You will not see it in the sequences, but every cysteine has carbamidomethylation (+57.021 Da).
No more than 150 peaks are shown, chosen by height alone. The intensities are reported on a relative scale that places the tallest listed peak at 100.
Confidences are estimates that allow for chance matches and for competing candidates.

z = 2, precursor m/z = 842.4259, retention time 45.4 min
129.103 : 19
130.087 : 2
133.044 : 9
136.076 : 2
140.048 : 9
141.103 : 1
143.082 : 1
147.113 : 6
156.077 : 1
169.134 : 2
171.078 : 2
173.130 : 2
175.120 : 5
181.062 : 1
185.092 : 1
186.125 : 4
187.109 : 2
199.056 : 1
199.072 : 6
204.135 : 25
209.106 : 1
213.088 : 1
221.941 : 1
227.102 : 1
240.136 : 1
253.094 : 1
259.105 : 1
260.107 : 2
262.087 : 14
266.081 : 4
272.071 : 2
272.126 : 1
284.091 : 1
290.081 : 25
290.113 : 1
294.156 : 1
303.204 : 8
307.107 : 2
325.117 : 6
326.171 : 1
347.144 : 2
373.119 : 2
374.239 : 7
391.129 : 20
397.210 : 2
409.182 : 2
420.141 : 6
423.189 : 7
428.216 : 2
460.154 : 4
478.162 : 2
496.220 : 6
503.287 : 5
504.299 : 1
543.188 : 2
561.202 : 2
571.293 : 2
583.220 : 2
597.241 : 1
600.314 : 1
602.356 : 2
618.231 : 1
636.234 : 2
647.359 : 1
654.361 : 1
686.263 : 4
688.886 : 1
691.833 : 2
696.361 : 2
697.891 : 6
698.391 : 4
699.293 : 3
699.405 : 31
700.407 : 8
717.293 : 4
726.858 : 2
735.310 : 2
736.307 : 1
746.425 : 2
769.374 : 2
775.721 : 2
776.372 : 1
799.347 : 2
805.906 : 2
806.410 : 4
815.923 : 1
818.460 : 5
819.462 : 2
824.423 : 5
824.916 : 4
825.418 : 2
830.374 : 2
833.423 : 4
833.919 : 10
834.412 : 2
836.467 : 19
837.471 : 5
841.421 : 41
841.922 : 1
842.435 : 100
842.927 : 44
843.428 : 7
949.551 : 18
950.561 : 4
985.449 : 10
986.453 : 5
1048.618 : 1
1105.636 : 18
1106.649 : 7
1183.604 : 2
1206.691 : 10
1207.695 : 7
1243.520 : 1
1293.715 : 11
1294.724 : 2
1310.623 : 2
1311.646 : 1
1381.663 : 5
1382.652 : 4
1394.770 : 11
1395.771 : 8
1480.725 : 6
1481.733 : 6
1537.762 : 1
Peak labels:
mz,ion
147.113,y1
204.135,y2
303.204,y3
374.239,y4
503.287,y5
602.356,y6
699.405,y7
836.467,y8
949.551,y9
1048.618,y10
1105.636,y11
1206.691,y12
1293.715,y13
647.359,y13^2
1394.770,y14
697.891,y14^2
290.081,b2
391.129,b3
478.162,b4
636.234,b6
735.310,b7
985.449,b9
1310.623,b12
1381.663,b13
1480.725,b14
1537.762,b15
769.374,b15^2
129.103,y1-H2O
130.087,y1-NH3
186.125,y2-H2O
187.109,y2-NH3
818.460,y8-H2O
688.886,y14-H2O^2
272.071,b2-H2O
373.119,b3-H2O
460.154,b4-H2O
561.202,b5-H2O
618.231,b6-H2O
717.293,b7-H2O
830.374,b8-H2O
133.044,a1
262.087,a2
833.423,prec-H2O^2
833.919,prec-NH3^2
326.171,int. PVE
397.210,int. PVEA
698.391,y14^2 13C
700.407,y7 13C
736.307,b7 13C
819.462,y8-H2O 13C
837.471,y8 13C
950.561,y9 13C
986.453,b9 13C
1207.695,y12 13C
1294.724,y13 13C
1395.771,y14 13C
1481.733,b14 13C
Candidate: CETSTGVIHPVEAVGK
Match confidence: almost certain
Competing matches: none
Modifications: only the fixed ones | Chemical formula: C71H118N20O25S | Theoretical neutral mass: 1682.8298 Da | Error: +4.4 ppm | Explained intensity: 54% | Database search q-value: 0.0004 | Protein's organism: Nematostella vectensis | Measured neutral mass: 1682.837 Da | Termini: one end was not made by the enzyme

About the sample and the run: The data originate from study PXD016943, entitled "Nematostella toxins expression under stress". The sample was sourced from Nematostella vectensis. Proteins were subjected to digestion with trypsin. Acquired on Q Exactive with HCD.